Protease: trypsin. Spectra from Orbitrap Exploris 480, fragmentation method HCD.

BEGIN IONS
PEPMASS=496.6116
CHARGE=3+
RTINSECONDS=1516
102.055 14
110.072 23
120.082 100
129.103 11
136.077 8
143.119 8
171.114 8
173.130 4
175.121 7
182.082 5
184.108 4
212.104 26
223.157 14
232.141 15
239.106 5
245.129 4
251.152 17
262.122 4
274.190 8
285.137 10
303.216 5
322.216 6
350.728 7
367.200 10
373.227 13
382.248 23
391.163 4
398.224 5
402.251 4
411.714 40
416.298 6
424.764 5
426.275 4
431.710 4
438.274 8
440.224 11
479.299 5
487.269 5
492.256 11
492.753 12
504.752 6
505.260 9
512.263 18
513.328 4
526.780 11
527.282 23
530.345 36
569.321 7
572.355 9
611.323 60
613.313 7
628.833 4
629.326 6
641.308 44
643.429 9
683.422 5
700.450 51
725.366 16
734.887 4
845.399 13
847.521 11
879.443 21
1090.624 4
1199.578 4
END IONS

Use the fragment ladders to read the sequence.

At charge 3+, a precursor m/z of 496.6116 gives a neutral mass of 1486.813 Da.

The y series goes from the C-terminus, and its starting value is water plus a proton (19.018):
y2 303.216: +284.198 = a gap consistent with K + R
y3 416.298: +113.082 = L/I
y4 530.345: +114.047 = N
y5 643.429: +113.084 = L/I
y6 700.450: +57.021 = G
y7 847.521: +147.071 = F
From the final y ion to the full peptide (MH+): 640.30 = an unassigned stretch

The b series goes from the N-terminus, and its starting value is a proton (1.007):
b2 251.152: +250.145 = a gap consistent with H + L/I
b3 398.224: +147.072 = F
b4 512.263: +114.039 = N
b5 641.308: +129.045 = E
b7 845.399: +204.091 = a gap consistent with F + G

Sequence with mass gaps: <gap 250.145>FNEFGLNL<gap 284.198>. L stands for leucine or isoleucine, which have the same mass.

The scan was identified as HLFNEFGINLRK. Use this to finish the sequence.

250.145: HL, 250.143 by calculation
284.198: RK, 284.196 by calculation
Peptide mass: 1486.804 Da (calculated).

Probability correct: 99%
Explained peaks:
120.082,F immonium
700.450,y6
641.308,b5
530.345,y4
110.072,H immonium
512.263,b4
251.152,b2
102.055,E immonium
223.157,a2
845.399,b7
129.103,y1-H2O
847.521,y7
643.429,y5
350.728,y6^2+
613.313,a5
416.298,y3
322.216,y5^2+
398.224,b3
683.422,y6-NH3
303.216,y2
391.163,int(FNE)
262.122,int(FN)
Likely interfering peptide: IGPNPFKGY (2+), giving b2 171.114, y1 182.082, y2 239.106, y3 367.200, y5 611.323, y6 725.366, y8 879.443